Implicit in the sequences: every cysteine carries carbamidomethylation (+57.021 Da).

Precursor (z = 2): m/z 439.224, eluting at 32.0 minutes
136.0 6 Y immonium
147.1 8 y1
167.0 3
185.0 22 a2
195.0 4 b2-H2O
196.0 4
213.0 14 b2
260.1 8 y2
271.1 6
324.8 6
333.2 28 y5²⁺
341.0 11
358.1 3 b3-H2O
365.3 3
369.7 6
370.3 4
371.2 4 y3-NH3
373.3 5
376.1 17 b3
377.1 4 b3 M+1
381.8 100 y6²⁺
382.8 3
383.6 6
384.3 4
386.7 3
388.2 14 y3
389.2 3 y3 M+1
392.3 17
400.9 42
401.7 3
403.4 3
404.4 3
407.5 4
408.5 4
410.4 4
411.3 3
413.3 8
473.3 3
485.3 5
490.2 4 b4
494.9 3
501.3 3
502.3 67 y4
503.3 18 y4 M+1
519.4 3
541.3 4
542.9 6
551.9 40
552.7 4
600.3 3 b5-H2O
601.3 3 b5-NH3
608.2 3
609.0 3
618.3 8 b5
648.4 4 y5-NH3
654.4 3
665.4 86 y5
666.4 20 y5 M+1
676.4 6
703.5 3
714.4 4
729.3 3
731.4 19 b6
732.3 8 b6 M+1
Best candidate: DPYNQIK
Posterior probability: 0.99
Other possibilities: -
Calculated mass: 876.4341 Da
Matched intensity: 66%
Precursor neutral mass: 876.433 Da
Order not shown by the fragments: none

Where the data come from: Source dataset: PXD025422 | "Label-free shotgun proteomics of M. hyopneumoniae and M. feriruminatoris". The study covers Mesomycoplasma hyopneumoniae 232 and Mycoplasma feriruminatoris. Sample details: strain: 232; material: cells; medium: Hayflick medium without glucose with 0.5% sodium pyruvate; time: 48 h growth. The protease used was trypsin. Mass spectrometer: LTQ Orbitrap Velos. Fragmentation method: CID. The fragment scans are low resolution (about ±0.5 m/z).